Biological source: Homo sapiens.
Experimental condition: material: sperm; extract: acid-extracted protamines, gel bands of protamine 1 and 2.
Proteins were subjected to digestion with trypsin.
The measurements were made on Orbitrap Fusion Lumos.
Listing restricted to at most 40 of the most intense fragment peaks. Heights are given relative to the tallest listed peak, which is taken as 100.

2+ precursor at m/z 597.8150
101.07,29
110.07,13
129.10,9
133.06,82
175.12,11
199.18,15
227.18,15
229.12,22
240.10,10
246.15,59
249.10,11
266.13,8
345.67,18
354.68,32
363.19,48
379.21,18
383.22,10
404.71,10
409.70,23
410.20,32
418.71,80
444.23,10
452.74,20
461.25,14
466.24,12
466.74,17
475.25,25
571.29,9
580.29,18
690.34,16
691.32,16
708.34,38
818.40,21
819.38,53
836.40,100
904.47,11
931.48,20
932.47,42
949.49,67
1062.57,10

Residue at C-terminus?
N, asparagine.

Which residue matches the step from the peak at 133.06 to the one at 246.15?
The difference is 113.09, which corresponds to leucine or isoleucine (L/I), residue mass 113.08.

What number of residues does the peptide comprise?
Peptide length = 11 residues.

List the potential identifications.
QHLGGSQQLLN
Reliability: confident
Competing matches: nothing close

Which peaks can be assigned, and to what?
y1+ 133.06
y2+ 246.15
b2+ 266.13
b3+ 379.21
b6+ 580.29
b7+ 708.34
b7++ 354.68
b8+ 836.40
b8++ 418.71
b9+ 949.49
b9++ 475.25
b10+ 1062.57
y2-NH3+ 229.12
b2-NH3+ 249.10
b7-H2O+ 690.34
b7-NH3+ 691.32
b7-H2O++ 345.67
b8-H2O+ 818.40
b8-NH3+ 819.38
b8-H2O++ 409.70
b8-NH3++ 410.20
b9-H2O+ 931.48
b9-NH3+ 932.47
b9-H2O++ 466.24
b9-NH3++ 466.74
a1+ 101.07
internal-LL-CO 199.18
internal-LL 227.18
Imm-H 110.07